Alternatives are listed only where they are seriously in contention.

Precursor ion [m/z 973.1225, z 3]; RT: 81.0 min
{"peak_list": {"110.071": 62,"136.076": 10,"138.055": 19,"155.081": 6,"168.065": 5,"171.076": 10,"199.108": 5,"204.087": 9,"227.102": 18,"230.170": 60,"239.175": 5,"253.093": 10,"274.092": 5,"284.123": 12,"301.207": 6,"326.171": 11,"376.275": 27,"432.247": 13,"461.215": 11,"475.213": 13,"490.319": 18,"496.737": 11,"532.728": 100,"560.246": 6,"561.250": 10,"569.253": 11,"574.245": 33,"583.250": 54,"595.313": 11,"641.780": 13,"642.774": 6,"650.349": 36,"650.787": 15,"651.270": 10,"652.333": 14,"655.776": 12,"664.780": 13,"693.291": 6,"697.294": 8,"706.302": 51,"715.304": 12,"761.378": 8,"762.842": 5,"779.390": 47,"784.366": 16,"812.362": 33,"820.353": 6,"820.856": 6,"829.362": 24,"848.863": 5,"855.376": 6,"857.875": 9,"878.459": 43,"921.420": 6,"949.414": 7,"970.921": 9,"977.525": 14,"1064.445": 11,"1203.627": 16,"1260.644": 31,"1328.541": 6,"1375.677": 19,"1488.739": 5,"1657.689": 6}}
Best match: (+229.16)-AMYGC(+57.02)HDTYTLDGPEVVEC(+57.02)NK(+229.16) (0.99)
Modifications: a TMT 6/10/11-plex tag on the N-terminus, carbamidomethylation on C5, carbamidomethylation on C19 and a TMT 6/10/11-plex tag on K21
Backbone bonds with an ion: 19 of 20
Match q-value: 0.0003
Protein match: Beta-2-glycoprotein 1 (APOH, P33703)
Location: 230-250
Order not shown by the fragments: P14-E15
Fragment annotation: [(110.071, "imm. H"), (136.076, "imm. Y"), (155.081, "internal-GP"), (199.108, "internal-PE-CO"), (227.102, "internal-PE"), (230.170, "whole tag"), (253.093, "internal-HD"), (284.123, "internal-GPE"), (301.207, "b1+"), (326.171, "internal-PEV"), (376.275, "y1+"), (432.247, "b2+"), (475.213, "b6++"), (490.319, "y2+"), (532.728, "b7++"), (574.245, "b8-H2O++"), (583.250, "b8++"), (595.313, "b3+"), (650.349, "y3+"), (652.333, "b4+"), (655.776, "b9-H2O++"), (664.780, "b9++"), (706.302, "b10-H2O++"), (715.304, "b10++"), (761.378, "y4-H2O+"), (762.842, "b11-H2O++"), (779.390, "y4+"), (784.366, "a5+"), (812.362, "b5+"), (820.353, "b12-H2O++"), (820.856, "b12-H2O++ isotope"), (829.362, "b12++"), (848.863, "b13-H2O++"), (857.875, "b13++"), (878.459, "y5+"), (921.420, "a6+"), (949.414, "b6+"), (970.921, "b15++"), (977.525, "y6+"), (1064.445, "b7+"), (1203.627, "y8+"), (1260.644, "y9+"), (1328.541, "b9+"), (1375.677, "y10+"), (1488.739, "y11+")]

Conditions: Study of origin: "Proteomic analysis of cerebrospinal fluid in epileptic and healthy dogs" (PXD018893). The sample comes from Canis lupus familiaris. Cerebrospinal fluid proteomes of healthy dogs, dogs with idiopathic epilepsy with or without antiepileptic medication, and dogs with seizures due to structural brain abnormalities were compared. Individual samples were TMT-labelled and multiplexed with a pooled internal standard. The sample: material: cerebrospinal fluid. The protease used was trypsin. Recorded on Q Exactive Plus.